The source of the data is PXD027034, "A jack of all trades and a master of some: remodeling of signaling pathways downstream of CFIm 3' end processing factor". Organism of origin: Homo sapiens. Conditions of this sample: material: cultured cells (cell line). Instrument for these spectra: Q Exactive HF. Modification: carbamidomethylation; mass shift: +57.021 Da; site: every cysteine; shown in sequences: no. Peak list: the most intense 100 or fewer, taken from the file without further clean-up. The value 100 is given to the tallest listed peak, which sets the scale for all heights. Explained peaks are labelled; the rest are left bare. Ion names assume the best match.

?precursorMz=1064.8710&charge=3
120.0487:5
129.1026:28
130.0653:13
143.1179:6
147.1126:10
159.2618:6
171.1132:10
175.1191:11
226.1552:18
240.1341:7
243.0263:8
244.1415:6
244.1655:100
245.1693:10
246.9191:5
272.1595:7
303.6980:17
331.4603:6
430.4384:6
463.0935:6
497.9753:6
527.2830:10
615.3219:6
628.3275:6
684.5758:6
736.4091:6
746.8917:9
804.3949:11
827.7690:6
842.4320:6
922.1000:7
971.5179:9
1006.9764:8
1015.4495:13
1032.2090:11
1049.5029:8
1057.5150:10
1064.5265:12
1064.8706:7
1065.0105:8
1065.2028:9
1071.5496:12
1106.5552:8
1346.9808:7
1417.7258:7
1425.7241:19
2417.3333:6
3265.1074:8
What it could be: no peptide assigned
Neutral mass: 3191.591 Da